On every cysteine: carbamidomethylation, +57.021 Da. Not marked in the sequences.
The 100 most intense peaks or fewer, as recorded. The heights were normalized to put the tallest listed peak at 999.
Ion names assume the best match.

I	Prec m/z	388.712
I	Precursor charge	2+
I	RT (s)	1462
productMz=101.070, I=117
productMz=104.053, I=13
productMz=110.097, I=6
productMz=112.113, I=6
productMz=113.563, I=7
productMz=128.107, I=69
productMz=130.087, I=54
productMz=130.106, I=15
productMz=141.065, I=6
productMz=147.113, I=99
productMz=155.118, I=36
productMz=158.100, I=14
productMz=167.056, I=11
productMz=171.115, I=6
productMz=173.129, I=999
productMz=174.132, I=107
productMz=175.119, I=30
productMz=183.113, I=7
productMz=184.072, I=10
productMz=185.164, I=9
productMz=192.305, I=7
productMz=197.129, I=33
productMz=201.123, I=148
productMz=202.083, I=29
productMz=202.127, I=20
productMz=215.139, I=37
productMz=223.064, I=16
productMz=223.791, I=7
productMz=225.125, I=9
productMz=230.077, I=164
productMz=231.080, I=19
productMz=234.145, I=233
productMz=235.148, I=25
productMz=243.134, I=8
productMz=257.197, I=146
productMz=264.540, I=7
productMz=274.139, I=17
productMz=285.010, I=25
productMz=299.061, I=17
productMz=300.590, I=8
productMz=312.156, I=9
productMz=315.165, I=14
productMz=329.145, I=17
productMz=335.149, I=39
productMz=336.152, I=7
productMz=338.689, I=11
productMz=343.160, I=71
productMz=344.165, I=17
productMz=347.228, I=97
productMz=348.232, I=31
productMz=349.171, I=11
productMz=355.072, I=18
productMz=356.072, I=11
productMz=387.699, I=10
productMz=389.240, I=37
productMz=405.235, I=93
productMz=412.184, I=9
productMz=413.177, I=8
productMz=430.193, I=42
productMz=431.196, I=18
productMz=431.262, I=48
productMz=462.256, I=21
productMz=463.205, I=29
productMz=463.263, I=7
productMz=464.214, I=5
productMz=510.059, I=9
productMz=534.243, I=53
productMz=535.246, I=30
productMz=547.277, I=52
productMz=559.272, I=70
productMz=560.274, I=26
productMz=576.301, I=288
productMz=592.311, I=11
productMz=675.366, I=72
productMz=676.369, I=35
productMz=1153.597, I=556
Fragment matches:
- y1, 147.113
- y2, 234.145
- y3, 347.228
- y4, 462.256
- y5, 576.301
- y6, 675.366
- b2, 201.123
- b3, 315.165
- b4, 430.193
- y1-17, 130.087
- y5-17, 559.272
- b2-18, 183.113
- b4-18, 412.184
- a2, 173.129
- internal-ND-28, 202.083
- internal-ND, 230.077
- internal-VND, 329.145
- internal-NDI, 343.160
- a2 isotope, 174.132
- b2 isotope, 202.127
- internal-ND isotope, 231.080
- y2 isotope, 235.148
- internal-NDI isotope, 344.165
- y3 isotope, 348.232
- b4 isotope, 431.196
- y4 isotope, 463.263
- y5-17 isotope, 560.274
- y6 isotope, 676.369
Rank 1: TVNDISK
Assignment confidence: 0.99
Alternative assignments: none
Molecular formula: C32H57N9O13; Calculated monoisotopic mass: 775.4076 Da; Cleavages seen: 6 of 6; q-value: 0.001; Organism: Drosophila melanogaster; Order not shown by the fragments: none

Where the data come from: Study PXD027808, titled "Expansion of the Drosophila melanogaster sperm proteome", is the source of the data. The sample is from Drosophila melanogaster. Sample conditions: strain: w1118; material: sperm from seminal vesicles; time: 7 days old; medium: cornmeal medium. Digestion protease: trypsin. Which instrument? Q Exactive.